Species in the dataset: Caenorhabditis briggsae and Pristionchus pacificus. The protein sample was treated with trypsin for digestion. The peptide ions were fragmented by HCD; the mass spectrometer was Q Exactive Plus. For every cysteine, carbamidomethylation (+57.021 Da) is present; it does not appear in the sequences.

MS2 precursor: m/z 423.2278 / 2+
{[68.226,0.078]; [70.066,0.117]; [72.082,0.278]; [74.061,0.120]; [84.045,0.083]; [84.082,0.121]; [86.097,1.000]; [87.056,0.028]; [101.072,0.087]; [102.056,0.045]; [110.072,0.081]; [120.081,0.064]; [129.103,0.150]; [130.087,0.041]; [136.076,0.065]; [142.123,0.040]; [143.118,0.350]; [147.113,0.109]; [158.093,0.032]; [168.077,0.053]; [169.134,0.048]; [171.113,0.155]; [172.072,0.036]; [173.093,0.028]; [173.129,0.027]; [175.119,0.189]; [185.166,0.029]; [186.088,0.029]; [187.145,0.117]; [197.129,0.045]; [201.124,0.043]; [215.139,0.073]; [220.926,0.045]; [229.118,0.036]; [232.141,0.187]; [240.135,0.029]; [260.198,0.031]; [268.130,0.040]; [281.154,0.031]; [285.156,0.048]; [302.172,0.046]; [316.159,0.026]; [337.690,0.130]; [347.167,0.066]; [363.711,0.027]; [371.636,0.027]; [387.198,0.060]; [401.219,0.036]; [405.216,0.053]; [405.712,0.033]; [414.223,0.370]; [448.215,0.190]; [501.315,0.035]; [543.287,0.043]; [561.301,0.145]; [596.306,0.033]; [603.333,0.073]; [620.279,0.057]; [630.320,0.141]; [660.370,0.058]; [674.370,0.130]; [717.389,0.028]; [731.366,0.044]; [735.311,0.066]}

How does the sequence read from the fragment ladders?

Taking the precursor at m/z 423.2278 with its charge of 2+, we get a neutral mass of 844.441 Da.

y series, C-terminal residue first, counted from water plus a proton (19.018):
y1 175.119: +156.101 = R
y2 232.141: +57.022 = G
y3 347.167: +115.026 = a mass that would fit D
y4 448.215: +101.048 = T
y5 561.301: +113.086 = L/I
y6 660.370: +99.069 = V
y7 717.389: +57.019 = G
Subtract the last y ion from the whole peptide (MH+): 128.06 = Q

The b-ion series, read from the N-terminus, with a start of 1.007 (one proton):
b2 186.088: +185.081 = maybe A + N, or G + Q; order not shown
b3 285.156: +99.068 = V

Result: QGVLT{115.026}GR, incomplete where a mass is shown. L stands for leucine or isoleucine, which have the same mass.

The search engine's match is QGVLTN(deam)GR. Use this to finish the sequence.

N(deam) accounts for the 115.026 gap (calc. 115.027).
Calculated mass 844.440 Da; observed 844.441 Da.

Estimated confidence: near certain
Ion assignments: 86.097 Imm-L/I; 414.223 parent-H2O^2+; 72.082 Imm-V; 448.215 y4; 175.119 y1; 232.141 y2; 561.301 y5; 74.061 Imm-T; 187.145 int LT-CO; 101.072 a1; 84.045 Imm-Q-NH3; 215.139 int LT; 347.167 y3; 660.370 y6; 168.077 b2-H2O; 285.156 b3; 197.129 int LT-H2O; 543.287 y5-H2O; 268.130 b3-NH3; 596.306 b6-H2O; 158.093 a2; 281.154 y5^2+; 186.088 b2; 717.389 y7